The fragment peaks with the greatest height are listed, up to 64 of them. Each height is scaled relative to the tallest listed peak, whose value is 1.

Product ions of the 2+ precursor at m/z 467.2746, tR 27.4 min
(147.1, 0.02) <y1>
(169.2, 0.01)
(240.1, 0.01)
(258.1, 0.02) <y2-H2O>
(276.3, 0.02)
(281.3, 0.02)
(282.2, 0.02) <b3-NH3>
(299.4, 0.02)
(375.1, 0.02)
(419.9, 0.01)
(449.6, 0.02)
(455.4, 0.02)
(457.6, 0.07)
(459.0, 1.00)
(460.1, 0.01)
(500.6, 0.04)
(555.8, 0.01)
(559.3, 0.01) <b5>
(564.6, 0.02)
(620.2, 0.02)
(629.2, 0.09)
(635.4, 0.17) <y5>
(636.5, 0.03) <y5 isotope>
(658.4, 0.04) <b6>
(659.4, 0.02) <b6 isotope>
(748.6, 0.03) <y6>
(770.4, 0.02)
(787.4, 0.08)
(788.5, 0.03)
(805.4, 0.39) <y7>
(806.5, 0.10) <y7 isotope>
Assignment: KGLPYVEK (almost certain)
Calculated mass: 932.5331 Da
Precursor mass error: +1.6 ppm
Cleavages seen: 6 of 7
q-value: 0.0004
Order not fixed by the main ion series: P4-Y5

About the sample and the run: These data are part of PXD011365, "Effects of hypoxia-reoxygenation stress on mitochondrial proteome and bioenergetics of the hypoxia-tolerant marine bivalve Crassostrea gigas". Biological source: Magallana gigas. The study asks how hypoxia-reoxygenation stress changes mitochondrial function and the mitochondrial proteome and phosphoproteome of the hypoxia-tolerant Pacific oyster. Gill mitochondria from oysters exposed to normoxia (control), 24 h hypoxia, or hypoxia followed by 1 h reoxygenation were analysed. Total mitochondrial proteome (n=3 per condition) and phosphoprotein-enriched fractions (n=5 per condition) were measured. Experimental condition: material: gill mitochondria. Proteins were proteolysed with trypsin. MS/MS fragmentation: CID. Fragments were measured at unit resolution, so match them within 0.5 m/z.